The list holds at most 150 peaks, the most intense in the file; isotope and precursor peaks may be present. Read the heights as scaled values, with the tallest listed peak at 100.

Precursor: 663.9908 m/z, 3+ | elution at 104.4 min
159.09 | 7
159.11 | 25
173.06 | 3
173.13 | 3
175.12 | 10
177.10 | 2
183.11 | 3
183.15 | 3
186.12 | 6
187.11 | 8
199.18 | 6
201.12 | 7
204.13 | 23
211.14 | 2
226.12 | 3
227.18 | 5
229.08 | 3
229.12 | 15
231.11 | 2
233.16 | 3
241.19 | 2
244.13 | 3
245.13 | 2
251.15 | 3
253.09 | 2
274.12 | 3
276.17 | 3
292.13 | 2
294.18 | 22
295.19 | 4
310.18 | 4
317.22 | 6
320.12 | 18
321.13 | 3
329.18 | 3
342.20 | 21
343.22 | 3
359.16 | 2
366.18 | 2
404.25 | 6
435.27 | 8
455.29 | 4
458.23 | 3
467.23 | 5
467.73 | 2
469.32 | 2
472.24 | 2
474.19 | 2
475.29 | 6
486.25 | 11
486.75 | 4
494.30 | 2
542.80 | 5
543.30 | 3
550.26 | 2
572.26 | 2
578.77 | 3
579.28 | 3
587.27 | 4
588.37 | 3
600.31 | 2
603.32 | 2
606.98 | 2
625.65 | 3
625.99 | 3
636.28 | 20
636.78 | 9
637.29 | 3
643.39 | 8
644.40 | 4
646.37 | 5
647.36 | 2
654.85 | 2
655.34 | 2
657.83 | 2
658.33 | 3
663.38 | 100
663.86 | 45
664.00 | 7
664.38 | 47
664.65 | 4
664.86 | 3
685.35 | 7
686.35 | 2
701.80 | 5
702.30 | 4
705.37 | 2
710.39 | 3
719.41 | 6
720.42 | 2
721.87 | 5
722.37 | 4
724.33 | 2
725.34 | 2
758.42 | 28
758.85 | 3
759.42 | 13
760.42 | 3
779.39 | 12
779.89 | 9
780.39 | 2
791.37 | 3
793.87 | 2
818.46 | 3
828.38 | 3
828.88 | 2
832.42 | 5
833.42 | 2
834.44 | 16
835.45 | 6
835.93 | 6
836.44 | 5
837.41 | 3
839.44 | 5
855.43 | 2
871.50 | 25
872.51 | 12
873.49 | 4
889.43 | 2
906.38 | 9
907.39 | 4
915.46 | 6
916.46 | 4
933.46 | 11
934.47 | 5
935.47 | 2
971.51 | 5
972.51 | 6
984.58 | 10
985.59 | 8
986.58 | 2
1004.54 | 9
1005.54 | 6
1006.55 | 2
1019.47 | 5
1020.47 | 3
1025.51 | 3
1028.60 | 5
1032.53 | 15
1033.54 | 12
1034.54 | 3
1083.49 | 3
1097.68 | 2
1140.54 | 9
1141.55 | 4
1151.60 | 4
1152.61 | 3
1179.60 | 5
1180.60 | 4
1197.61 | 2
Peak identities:
m/z 159.11: y3(2+)
m/z 173.06: b2
m/z 186.12: y2-H2O
m/z 187.11: y2-NH3
m/z 204.13: y2
m/z 292.13: a3
m/z 317.22: y3
m/z 320.12: b3
m/z 321.13: b3 isotope
m/z 329.18: int. ASLG
m/z 359.16: int. DKD
m/z 366.18: int. DLH
m/z 404.25: y4
m/z 472.24: int. IDKD
m/z 474.19: int. DKDD
m/z 475.29: y5
m/z 486.25: y9(2+)
m/z 486.75: y9(2+) isotope
m/z 542.80: y10(2+)
m/z 543.30: y10(2+) isotope
m/z 578.77: b10(2+)
m/z 588.37: y6
m/z 600.31: y11(2+)
m/z 625.65: y17(3+)
m/z 625.99: y17(3+) isotope
m/z 636.28: b11(2+)
m/z 636.78: b11(2+) isotope
m/z 637.29: b11(2+) 2nd isotope
m/z 657.83: y12(2+)
m/z 658.33: y12(2+) isotope
m/z 664.00: p(3+)
m/z 701.80: b12(2+)
m/z 702.30: b12(2+) isotope
m/z 719.41: y7
m/z 720.42: y7 isotope
m/z 721.87: y13(2+)
m/z 722.37: y13(2+) isotope
m/z 779.39: y14(2+)
m/z 779.89: y14(2+) isotope
m/z 780.39: y14(2+) 2nd isotope
m/z 791.37: b7
m/z 793.87: b14(2+)
m/z 828.38: b15-H2O(2+)
m/z 828.88: b15-H2O(2+) isotope
m/z 834.44: y8
m/z 835.45: y8 isotope
m/z 835.93: y15(2+)
m/z 906.38: b8
m/z 907.39: b8 isotope
m/z 971.51: y9
m/z 972.51: y9 isotope
m/z 1019.47: b9
m/z 1020.47: b9 isotope
Proposed peptide: DGFIDKDDLHDMLASLGK (99%)
Formula: C86H136N22O30S
Calculated mass: 1988.9513 Da
Cleavages seen: 16 of 17
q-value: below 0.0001
Neutral mass: 1988.951 Da
Order not fixed by the main ion series: G17-K18

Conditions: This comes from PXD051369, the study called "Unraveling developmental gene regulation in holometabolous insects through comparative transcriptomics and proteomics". Sample species: Bombyx mori. Sample details: material: whole animal; time: pupa, day 3 post-pupation; stage: pupa. Proteolysis was carried out with trypsin. Instrument: Orbitrap Exploris 480 (fragmentation by HCD).